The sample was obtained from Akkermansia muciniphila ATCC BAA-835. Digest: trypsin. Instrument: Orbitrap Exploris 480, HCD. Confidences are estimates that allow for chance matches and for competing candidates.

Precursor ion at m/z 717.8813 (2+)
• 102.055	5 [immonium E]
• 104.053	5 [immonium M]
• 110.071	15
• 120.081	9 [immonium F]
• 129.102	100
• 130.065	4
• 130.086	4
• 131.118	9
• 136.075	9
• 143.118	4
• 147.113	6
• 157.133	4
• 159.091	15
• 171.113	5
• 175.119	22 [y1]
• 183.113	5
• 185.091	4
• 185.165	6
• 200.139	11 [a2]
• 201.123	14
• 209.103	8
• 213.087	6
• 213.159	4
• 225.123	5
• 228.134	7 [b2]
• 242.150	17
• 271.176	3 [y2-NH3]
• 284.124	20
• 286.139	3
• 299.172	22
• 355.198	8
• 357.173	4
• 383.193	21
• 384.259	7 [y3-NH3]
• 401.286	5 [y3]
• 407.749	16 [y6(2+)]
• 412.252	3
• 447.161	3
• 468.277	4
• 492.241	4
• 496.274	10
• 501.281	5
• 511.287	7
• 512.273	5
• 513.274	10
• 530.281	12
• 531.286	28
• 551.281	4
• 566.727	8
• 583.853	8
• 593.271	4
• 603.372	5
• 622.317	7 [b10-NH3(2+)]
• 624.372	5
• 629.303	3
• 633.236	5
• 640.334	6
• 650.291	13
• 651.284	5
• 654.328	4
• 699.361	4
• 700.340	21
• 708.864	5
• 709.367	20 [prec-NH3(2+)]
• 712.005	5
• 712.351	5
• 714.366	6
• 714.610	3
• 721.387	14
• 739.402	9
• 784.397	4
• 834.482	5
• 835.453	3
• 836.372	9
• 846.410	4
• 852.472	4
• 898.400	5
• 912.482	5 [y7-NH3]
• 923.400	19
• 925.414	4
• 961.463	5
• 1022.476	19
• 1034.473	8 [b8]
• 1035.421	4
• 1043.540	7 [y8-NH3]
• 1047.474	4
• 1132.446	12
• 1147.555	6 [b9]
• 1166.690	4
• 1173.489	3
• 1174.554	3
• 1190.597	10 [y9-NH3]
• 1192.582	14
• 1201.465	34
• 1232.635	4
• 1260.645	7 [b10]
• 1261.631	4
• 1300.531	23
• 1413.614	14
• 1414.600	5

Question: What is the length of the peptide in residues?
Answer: 11 amino acid residues.

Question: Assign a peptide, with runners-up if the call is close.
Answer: NLFMDRQEILR, probability 0.99
Probable co-eluting peptide: LQGIVSWGSGCAQK, 2+, precursor 717.37. Ions: 147.113 y1, 242.150 b2, 299.172 b3, 412.252 b4, 593.271 y6, 650.291 y7, 836.372 y8, 923.400 y9, 1022.476 y10, 1192.582 y12